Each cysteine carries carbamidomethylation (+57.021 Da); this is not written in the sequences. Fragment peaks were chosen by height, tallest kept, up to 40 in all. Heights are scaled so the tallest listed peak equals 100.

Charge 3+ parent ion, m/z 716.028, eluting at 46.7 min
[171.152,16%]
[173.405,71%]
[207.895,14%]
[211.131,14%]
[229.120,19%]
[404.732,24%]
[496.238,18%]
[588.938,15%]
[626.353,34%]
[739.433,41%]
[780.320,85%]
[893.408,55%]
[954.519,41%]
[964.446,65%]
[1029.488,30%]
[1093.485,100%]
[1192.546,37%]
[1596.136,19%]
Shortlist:
1) QALAEIISQVEALDM[Oxidation]DEVR: 90%
Molecular formula: C90H152N24O34S
Calculated mass: 2145.0623 Da
Bonds covered: 7 of 18
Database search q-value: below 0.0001
Source protein: Thioredoxin (trxC, A0A0D8FYM1)
Location: 94-112
Ions assigned: 229.12 int. VE, 496.24 b5-NH3, 626.35 b6, 739.43 b7, 780.32 y6, 893.41 y7, 954.52 b9, 964.45 y8, 1029.49 y9-CH4SO, 1093.49 y9, 1192.55 y10

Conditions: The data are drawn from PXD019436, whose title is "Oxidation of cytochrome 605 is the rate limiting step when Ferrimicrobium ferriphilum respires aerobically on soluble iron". Organism(s): Ferrimicrobium acidiphilum DSM 19497. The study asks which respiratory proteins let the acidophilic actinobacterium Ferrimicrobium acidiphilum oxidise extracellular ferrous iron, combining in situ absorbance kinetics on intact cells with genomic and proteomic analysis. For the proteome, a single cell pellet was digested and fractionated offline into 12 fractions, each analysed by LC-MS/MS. Conditions of this sample: strain: DSM 19497; material: cells. The proteins were cleaved with trypsin. Instrument: Orbitrap Fusion, HCD.